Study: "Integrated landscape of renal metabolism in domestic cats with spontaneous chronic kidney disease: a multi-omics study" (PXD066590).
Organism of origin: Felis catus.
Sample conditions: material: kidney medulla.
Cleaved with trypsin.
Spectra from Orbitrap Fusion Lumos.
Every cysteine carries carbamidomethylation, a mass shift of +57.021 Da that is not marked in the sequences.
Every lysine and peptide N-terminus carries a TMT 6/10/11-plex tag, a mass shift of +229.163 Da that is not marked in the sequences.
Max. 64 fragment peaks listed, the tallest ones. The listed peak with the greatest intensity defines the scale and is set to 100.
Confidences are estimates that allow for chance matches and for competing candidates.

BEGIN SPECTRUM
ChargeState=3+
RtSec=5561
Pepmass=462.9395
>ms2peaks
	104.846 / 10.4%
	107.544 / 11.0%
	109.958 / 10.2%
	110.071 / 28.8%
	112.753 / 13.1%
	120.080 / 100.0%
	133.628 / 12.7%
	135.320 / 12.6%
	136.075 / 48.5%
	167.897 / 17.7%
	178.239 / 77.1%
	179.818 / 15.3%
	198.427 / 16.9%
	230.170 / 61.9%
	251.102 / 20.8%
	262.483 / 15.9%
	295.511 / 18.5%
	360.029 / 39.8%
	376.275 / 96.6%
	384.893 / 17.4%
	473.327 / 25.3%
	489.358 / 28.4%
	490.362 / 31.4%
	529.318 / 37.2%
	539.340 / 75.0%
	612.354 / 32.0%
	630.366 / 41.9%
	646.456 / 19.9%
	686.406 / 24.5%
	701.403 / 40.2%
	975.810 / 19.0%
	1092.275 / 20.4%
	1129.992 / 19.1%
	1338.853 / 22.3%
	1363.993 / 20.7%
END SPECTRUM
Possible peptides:
  ALDTAFYK [near certain]
Molecular formula: C60[13C]8H105N11[15N]2O17
Precursor error: +0.4 ppm
Share of listed intensity explained: 51%
Bond coverage: 5 of 7
Protein match: TROVE domain-containing protein (RO60, A0ABI7Y3N1)
Protein's organism: Felis catus
Observed mass: 1385.797 Da
Order not shown by the fragments: A1-D3
Peak identities:
mz,ion
376.28,y1
539.34,y2
686.41,y3
529.32,b3
630.37,b4
701.40,b5
612.35,b4-H2O
120.08,imm F
136.08,imm Y
230.17,whole tag